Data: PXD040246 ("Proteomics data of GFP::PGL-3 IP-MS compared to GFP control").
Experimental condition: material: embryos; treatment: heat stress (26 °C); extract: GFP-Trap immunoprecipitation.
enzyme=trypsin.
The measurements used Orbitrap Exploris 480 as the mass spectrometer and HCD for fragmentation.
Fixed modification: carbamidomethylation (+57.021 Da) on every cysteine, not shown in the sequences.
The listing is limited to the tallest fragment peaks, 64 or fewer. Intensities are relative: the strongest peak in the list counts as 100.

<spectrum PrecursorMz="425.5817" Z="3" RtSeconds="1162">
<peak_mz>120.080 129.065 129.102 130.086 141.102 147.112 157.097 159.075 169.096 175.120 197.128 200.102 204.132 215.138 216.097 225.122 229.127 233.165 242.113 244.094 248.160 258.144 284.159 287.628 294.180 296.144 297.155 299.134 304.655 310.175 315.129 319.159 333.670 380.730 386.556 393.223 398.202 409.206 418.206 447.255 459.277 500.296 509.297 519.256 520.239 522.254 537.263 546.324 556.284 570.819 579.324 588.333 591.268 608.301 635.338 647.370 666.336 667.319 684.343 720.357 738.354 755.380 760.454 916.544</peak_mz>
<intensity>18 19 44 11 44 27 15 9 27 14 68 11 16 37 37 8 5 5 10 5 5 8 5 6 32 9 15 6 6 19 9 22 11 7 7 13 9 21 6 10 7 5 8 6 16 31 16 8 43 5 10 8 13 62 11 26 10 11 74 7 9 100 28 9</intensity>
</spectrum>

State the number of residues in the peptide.
13 residues long.

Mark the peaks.
y(1)+ +K 147.112, y(2)+ +G 204.132, y(3)+ +D 319.159, y(4)+ +K 447.255, y(5)+ +V 546.324, y(6)+ +T 647.370, y(7)+ +I 760.454, y(7)++ 380.730, y(9)+ +GV 916.544, y(10)++ +T 509.297, y(12)++ +GT 588.333, b(2)+ +VG 157.097, b(3)+ +T 258.144, y(1)-NH3+ 130.086, y(10)-H2O++ 500.296, y(12)-H2O++ 579.324, b(5)-H2O+ 398.202, a(2)+ 129.102

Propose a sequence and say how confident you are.
VGTTGVITVKDGK, probability 0.99

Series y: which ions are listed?
y1, y2, y3, y4, y5, y6, y7, y9, y10 and y12.

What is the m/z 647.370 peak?
Ion y(6)+ is the peak at m/z 647.370: the last 6 residues (TVKDGK), charge 1+.